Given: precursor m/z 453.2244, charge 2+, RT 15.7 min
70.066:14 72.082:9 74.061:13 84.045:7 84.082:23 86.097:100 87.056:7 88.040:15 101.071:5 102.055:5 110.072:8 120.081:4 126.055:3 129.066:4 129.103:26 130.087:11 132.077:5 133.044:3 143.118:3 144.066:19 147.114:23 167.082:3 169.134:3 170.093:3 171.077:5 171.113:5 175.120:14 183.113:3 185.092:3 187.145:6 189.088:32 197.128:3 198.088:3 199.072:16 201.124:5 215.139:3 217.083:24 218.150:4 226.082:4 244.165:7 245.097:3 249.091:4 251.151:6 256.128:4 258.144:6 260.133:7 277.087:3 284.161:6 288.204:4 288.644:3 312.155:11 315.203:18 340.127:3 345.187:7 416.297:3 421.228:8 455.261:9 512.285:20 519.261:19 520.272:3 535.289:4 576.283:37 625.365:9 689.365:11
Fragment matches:
70.066 → Imm-P
74.061 → Imm-T
84.045 → Imm-Q-NH3
84.082 → Imm-K-NH3
86.097 → Imm-L/I
88.040 → a1
101.071 → Imm-Q
129.103 → y1-H2O
130.087 → y1-NH3
143.118 → int(LG-CO)
147.114 → y1
171.113 → int(LG)
187.145 → int(TL-CO)
189.088 → a2
197.128 → int(TL-H2O)
199.072 → b2-H2O
215.139 → int(TL)
217.083 → b2
245.097 → int(PM[Oxidation])
258.144 → y2-NH3
260.133 → y4 2+
288.644 → y5 2+
312.155 → b3-H2O
345.187 → y6 2+
421.228 → precursor-CH4SO 2+
455.261 → y4-CH4SO
512.285 → y5-CH4SO
519.261 → y4
576.283 → y5
625.365 → y6-CH4SO
689.365 → y6
Candidate peptides:
1) DTLGPM[Oxidation]QK	0.98
PTMs: oxidation on M6 | Calculated mass: 904.4324 Da | Protein match: Eukaryotic translation initiation factor 3 subunit G (EIF3G, O75821) | Position in protein: 173-180 | Protein's organism: Homo sapiens

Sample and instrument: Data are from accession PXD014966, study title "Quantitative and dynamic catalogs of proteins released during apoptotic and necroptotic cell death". The sample was obtained from Homo sapiens. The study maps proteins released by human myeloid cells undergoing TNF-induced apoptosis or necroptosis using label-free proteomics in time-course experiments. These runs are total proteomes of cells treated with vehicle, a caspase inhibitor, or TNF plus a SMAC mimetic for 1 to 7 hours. Experimental condition: time: 1 h; method: label-free. The proteins were cleaved with trypsin. Fragmentation technique: HCD.